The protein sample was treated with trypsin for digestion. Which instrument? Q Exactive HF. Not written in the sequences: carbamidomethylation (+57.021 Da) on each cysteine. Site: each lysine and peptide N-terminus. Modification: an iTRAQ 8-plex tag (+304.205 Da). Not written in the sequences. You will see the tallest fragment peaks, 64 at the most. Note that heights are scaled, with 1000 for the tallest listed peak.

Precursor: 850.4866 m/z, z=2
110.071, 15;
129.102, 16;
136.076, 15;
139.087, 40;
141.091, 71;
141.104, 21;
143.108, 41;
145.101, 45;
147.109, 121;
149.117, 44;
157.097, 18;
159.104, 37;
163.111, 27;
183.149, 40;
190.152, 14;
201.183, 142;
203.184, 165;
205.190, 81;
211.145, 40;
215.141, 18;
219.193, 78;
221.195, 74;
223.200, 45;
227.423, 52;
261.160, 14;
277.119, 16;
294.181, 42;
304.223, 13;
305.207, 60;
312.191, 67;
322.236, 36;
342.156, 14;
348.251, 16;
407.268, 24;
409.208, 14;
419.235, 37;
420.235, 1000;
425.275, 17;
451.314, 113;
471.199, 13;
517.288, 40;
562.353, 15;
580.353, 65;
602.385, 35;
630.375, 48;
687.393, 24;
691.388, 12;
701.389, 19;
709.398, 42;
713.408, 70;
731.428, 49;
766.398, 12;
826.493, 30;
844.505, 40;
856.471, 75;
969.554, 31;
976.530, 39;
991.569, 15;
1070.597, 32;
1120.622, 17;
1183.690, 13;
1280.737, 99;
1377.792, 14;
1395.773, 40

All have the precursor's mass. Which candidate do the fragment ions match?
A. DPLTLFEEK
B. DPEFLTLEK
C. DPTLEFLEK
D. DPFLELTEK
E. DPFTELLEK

The answer is A, DPLTLFEEK. Totals of matched b and y ions: 15 for A, 7 for B, 9 for C, 7 for D and 7 for E.

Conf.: secure, 99%
Fragment annotation:
| m/z | ion |
|---|---|
| 451.314 | y1 |
| 580.353 | y2 |
| 709.398 | y3 |
| 856.471 | y4 |
| 969.554 | y5 |
| 1070.597 | y6 |
| 1183.690 | y7 |
| 1280.737 | y8 |
| 420.235 | b1 |
| 517.288 | b2 |
| 630.375 | b3 |
| 731.428 | b4 |
| 844.505 | b5 |
| 991.569 | b6 |
| 1120.622 | b7 |
| 562.353 | y2-18 |
| 691.388 | y3-18 |
| 713.408 | b4-18 |
| 826.493 | b5-18 |
| 602.385 | a3 |
| 183.149 | internal PL-28 |
| 211.145 | internal PL |
| 261.160 | internal LF |
| 277.119 | internal FE |
| 294.181 | internal PLT-18 |
| 312.191 | internal PLT |
| 425.275 | internal PLTL |